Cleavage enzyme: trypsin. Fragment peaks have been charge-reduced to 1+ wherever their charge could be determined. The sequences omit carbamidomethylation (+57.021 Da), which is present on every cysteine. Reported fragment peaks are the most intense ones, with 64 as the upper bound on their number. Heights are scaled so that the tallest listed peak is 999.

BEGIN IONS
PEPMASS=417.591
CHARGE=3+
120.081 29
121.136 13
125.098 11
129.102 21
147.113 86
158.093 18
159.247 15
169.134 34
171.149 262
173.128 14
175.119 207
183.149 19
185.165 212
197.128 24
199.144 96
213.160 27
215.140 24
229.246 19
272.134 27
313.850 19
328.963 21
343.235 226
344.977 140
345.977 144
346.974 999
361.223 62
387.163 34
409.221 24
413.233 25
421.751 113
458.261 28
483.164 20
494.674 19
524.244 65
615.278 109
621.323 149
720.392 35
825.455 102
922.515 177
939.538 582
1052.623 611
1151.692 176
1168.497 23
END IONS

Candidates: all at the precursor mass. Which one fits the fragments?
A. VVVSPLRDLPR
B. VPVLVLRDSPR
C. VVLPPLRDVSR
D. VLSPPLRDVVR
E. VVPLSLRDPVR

Answer: C
b and y ions that find a matching peak: 4 for A, 4 for B, 7 for C, 3 for D and 5 for E.

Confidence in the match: 0.99
Peak identities: 175.119 is y1 | 361.223 is y3 | 421.751 is y7^2 | 939.538 is y8 | 313.850 is y8^3 | 1052.623 is y9 | 1151.692 is y10 | 199.144 is b2 | 158.093 is y1-NH3 | 825.455 is y7-NH3 | 413.233 is y7-NH3^2 | 922.515 is y8-NH3 | 171.149 is a2 | 185.165 is int(VL-CO) | 213.160 is int(VL) | 272.134 is int(RD)